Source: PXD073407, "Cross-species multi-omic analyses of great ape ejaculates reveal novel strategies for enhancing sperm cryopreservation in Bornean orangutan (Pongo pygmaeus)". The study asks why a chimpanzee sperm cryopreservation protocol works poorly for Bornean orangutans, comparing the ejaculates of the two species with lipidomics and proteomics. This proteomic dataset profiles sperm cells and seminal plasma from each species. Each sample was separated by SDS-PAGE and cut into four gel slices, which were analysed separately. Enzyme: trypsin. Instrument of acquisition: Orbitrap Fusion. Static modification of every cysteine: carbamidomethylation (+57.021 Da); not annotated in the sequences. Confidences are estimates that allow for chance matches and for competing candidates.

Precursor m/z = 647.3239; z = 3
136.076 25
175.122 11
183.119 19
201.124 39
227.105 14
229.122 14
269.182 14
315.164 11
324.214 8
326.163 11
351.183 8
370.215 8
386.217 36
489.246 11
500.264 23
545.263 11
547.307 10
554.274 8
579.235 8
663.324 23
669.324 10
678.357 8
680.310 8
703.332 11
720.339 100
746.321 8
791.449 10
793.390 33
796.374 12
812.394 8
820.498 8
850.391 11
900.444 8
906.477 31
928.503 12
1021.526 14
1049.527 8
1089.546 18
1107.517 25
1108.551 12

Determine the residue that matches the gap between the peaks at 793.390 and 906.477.
Gap: 113.087 | Match: leucine or isoleucine (L/I) | Residue mass: 113.084

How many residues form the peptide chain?
17 residues.

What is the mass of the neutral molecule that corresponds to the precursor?
Computed: 1938.950 Da. Method: (m/z − 1.00728) × 3.

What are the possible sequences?
DLDQAHLLNSLGYNPNR (confident, 99%)

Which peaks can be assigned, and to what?
136.076 (Imm-Y); 175.122 (y1); 201.124 (a2); 229.122 (b2); 386.217 (y3); 500.264 (y4); 545.263 (b10-H2O++); 554.274 (b10++); 663.324 (y5); 680.310 (b6); 703.332 (y6-NH3); 720.339 (y6); 793.390 (b7); 906.477 (b8); 1089.546 (b10-H2O)